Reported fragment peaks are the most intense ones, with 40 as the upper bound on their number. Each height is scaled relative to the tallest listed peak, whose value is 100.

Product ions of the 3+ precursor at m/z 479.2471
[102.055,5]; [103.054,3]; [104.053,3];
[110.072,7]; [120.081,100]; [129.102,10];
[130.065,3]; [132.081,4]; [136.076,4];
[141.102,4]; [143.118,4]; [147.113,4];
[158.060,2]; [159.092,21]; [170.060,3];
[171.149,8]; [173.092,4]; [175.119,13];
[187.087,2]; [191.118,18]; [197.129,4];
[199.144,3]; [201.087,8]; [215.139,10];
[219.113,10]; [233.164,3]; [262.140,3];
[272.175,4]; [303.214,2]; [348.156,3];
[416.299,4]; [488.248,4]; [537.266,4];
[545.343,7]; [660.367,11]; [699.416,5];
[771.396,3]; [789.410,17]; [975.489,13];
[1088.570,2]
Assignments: y1+ at 175.119, y2+ at 303.214, y3+ at 416.299, y4+ at 545.343, y5+ at 660.367, y6+ at 789.410, y7+ at 975.489, y7++ at 488.248, y8+ at 1088.570, b2+ at 219.113, b3+ at 348.156, y6-H2O+ at 771.396, a2+ at 191.118, int AE-CO at 173.092, int AE at 201.087, immonium E at 102.055, immonium F at 120.081, immonium W at 159.092
Call: FAELWEDELKR (confidence 99%)
Molecular formula: C66H98N16O20 | Calculated mass: 1434.7143 Da | Backbone bonds with an ion: 9 of 10 | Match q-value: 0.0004 | Protein: LD17001p (rdog, Q961D3) | Protein's organism: Drosophila melanogaster | Observed mass: 1434.719 Da

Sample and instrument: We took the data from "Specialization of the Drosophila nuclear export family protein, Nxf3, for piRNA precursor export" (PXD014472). The biological source of the sample is Drosophila melanogaster. Sample conditions: strain: w1118; material: ovary; genotype: wild type (control); time: 3-5 days old; treatment: Nxf3 immunoprecipitation; extract: anti-Nxf3 immunoprecipitate, on-bead trypsin digest. The digestion used trypsin. Instrument = Q Exactive HF; fragmentation = HCD.